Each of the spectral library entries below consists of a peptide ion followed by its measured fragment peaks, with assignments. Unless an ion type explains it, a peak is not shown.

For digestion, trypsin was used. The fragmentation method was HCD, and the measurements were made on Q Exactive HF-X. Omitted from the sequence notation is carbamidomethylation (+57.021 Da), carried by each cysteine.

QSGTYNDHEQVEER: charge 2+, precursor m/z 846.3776
'1318.573','34'[y10] '1155.525','84'[y9] '1041.479','55'[y8] '1015.394','27'[b9-NH3] '926.448','129'[y7]
'886.348','28'[b8-NH3] '837.869','999'[precursor-NH3^2] '837.373','297'[precursor-H2O^2] '789.385','99'[y6] '782.346','62'[y13^2]
'773.837','22'[y13-NH3^2] '748.296','37'[b7-H2O] '739.335','72'[y12^2+i] '738.829','60'[y12^2] '710.821','34'[y11^2+i]
'710.319','23'[y11^2] '660.338','91'[y5] '659.791','33'[y10^2] '578.257','32'[y9^2] '532.281','53'[y4]
'463.729','25'[y7^2] '433.211','96'[y3] '357.145','46'[b4-NH3] '304.166','155'[y2] '216.100','43'[b2]
'198.091','22'[b2-H2O] '175.122','103'[y1] '136.077','37'[immonium Y]
Probability: 99%

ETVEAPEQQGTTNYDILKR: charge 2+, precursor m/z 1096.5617
'1662.868','622'[y14] '1308.713','205'[y11] '1180.648','419'[y10] '1088.057','676'[precursor-NH3^2] '1087.560','378'[precursor-H2O^2]
'1022.578','122'[y8] '931.982','183'[y16^2] '921.527','110'[y7] '867.457','481'[y15^2] '831.938','999'[y14^2]
'823.425','157'[y14-NH3^2] '530.251','263'[b5] '529.389','340'[y4] '512.242','279'[b5-H2O] '483.227','141'[internal PEQQ]
'459.215','290'[b4] '441.204','185'[b4-H2O] '416.304','204'[y3] '355.165','251'[internal PEQ] '330.175','131'[b3]
'312.160','379'[b3-H2O] '303.218','155'[y2] '300.160','189'[internal VEA] '231.101','130'[b2] '229.122','182'[internal VE]
'213.090','167'[b2-H2O] '175.122','417'[y1]
Probability: 99%

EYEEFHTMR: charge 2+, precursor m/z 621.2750
'949.433','683'[y7] '820.388','531'[y6] '691.344','592'[y5] '612.269','676'[precursor-H2O^2] '556.749','173'[y8^2]
'544.274','803'[y4] '475.220','163'[y7^2] '466.213','239'[y7-H2O^2] '407.213','594'[y3] '404.150','205'[b3-H2O]
'346.175','164'[y5^2] '306.165','178'[y2] '293.118','265'[b2] '275.106','338'[b2-H2O] '265.122','999'[a2]
'259.096','204'[internal EE] '175.121','393'[y1] '136.078','406'[immonium Y] '120.083','165'[immonium F] '110.073','282'[immonium H]
'102.057','426'[a1]
Probability: 99%